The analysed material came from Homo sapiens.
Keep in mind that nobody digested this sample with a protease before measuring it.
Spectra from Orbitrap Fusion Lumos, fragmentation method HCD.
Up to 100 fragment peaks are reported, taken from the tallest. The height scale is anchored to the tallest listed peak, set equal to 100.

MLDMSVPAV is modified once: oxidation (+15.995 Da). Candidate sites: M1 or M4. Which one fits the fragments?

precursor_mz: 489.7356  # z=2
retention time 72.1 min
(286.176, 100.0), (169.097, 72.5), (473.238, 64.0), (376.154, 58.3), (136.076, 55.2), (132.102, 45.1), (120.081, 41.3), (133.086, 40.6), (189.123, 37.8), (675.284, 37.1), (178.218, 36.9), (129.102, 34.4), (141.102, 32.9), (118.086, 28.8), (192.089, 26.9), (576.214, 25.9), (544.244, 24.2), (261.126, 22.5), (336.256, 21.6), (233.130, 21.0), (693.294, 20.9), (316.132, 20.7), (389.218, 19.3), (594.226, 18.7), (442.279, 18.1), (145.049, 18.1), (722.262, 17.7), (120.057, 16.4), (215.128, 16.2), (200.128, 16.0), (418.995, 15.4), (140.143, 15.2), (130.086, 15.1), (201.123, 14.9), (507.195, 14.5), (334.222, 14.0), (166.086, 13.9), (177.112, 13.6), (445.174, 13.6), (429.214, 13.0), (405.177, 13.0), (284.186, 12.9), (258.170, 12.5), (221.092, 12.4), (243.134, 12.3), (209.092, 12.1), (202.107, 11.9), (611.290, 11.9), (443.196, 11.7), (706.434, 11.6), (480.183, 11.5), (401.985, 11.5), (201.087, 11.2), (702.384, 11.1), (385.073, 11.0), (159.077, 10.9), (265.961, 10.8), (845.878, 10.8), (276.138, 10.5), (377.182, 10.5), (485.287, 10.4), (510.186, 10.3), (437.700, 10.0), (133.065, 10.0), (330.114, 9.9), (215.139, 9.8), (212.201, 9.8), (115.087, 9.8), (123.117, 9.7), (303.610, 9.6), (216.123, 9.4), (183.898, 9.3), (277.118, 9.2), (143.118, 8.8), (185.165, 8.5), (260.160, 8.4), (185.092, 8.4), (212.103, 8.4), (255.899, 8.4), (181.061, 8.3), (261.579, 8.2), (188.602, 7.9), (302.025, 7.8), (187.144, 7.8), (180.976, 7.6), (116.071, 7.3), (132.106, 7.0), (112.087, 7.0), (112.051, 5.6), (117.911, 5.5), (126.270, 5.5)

M[Oxidation]LDMSVPAV, modified at M1. The fragment evidence, b2 at 261.126 and b3 at 376.154, agrees with M1 but not with M4.

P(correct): 99%
What each peak is: y1 +V at 118.086, y2 +A at 189.123, y3 +P at 286.176, b2 +M[Oxidation]L at 261.126, b3 +D at 376.154, b4 +M at 507.195, b5 +S at 594.226, b6 +V at 693.294, b4-CH4SO at 443.196, b5-H2O at 576.214, b6-H2O at 675.284, a2 at 233.130